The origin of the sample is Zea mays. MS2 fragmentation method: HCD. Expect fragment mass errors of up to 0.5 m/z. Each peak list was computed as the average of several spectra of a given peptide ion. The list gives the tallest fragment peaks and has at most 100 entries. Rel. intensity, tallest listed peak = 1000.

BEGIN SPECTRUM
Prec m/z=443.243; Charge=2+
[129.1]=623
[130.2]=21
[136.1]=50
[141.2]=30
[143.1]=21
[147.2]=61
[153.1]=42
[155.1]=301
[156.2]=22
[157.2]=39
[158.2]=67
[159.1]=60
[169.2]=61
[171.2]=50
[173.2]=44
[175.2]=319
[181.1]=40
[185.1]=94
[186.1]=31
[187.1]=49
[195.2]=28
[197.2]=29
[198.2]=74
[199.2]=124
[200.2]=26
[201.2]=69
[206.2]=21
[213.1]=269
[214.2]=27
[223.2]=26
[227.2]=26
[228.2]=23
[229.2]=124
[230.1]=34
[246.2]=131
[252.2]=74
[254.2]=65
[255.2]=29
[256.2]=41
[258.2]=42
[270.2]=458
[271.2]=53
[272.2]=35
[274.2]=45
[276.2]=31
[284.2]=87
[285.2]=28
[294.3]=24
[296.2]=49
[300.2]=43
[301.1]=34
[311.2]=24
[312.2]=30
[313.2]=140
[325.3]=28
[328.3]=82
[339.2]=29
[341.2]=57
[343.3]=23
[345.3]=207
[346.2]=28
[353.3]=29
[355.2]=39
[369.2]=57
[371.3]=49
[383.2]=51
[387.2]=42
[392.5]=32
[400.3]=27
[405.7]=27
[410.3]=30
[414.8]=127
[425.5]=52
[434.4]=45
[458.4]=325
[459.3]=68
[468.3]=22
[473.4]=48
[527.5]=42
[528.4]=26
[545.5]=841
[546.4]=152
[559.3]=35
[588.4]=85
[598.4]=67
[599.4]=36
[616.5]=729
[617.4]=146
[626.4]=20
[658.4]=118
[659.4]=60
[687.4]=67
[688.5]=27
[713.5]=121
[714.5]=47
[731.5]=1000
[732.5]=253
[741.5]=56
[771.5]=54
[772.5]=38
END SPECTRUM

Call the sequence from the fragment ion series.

The precursor is at m/z 443.243, its charge is 2+, and its neutral mass is 884.471 Da.

y ladder as read from the C-terminus, with water plus a proton (19.018) as the base:
y1 175.2: +156.2 = R
y2 246.2: +71.0 = A
y3 345.3: +99.1 = V
y4 458.4: +113.1 = L/I
y5 545.5: +87.1 = S
y6 616.5: +71.0 = A
y7 731.5: +115.0 = D
Step from the last y ion to MH+: 154.0 = perhaps G + P (order unknown)

From a start of one proton (1.007), the b ions read from the N-terminal end:
b2 155.1: +154.1 = perhaps G + P (order unknown)
b3 270.2: +115.1 = D
b4 341.2: +71.0 = A

These singly charged ions give only part of the sequence: [154.1]DASLVAR. Leu and Ile weigh the same, so both are written L.

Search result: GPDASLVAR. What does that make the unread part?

GP weighs 154.074, for the gap of 154.1.
Whole peptide: calculated 884.472 Da, measured 884.471.

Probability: 0.99
Ions assigned:
ion	m/z
b(2)	155.1
y(1)-H2O	157.2
y(1)-NH3	158.2
y(1)	175.2
y(2)-NH3	229.2
y(2)	246.2
b(3)-H2O	252.2
b(3)	270.2
a(4)	313.2
y(3)-NH3	328.3
b(4)	341.2
y(3)	345.3
y(8) 2+	414.8
y(4)	458.4
y(4) M+1	459.3
y(5)	545.5
y(5) M+1	546.4
y(6)-H2O	598.4
y(6)	616.5
y(6) M+1	617.4
y(7)-H2O	713.5
y(7)	731.5
y(7) M+1	732.5